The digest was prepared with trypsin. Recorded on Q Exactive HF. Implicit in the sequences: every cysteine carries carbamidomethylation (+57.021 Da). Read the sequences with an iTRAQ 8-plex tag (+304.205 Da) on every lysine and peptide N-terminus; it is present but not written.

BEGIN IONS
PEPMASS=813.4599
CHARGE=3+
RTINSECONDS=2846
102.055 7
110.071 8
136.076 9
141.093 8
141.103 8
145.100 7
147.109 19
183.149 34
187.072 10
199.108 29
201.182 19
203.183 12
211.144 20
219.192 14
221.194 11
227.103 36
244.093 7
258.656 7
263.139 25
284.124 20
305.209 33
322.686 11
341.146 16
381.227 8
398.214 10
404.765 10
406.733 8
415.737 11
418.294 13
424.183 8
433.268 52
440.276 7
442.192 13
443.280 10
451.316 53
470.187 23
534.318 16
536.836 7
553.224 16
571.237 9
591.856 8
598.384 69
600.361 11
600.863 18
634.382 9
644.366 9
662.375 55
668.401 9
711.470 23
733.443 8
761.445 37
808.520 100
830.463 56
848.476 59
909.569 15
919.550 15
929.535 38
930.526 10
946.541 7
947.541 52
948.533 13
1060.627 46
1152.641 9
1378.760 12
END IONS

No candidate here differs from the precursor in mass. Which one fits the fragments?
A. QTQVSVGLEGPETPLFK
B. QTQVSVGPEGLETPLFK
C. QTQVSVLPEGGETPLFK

C, sequence QTQVSVLPEGGETPLFK. How many b and y ions match? 12 for A, 12 for B and 15 for C.

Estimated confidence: 99%
Interpreted peaks:
immonium E	102.055
internal-LP-CO	183.149
internal-EG	187.072
internal-TP	199.108
internal-LP	211.144
internal-PE	227.103
internal-EGG	244.093
internal-PEG	284.124
tag ion	305.209
internal-PEGG	341.146
y4++	404.765
b1	433.268
y1	451.316
internal-PEGGE	470.187
b2	534.318
internal-PEGGET	571.237
y2	598.384
a3	634.382
b3-H2O	644.366
b3	662.375
y3	711.470
a4	733.443
b4	761.445
y4	808.520
b5-H2O	830.463
b5	848.476
y5	909.569
a6	919.550
b6-H2O	929.535
b6-NH3	930.526
b6	947.541
b7	1060.627
y8	1152.641
y10	1378.760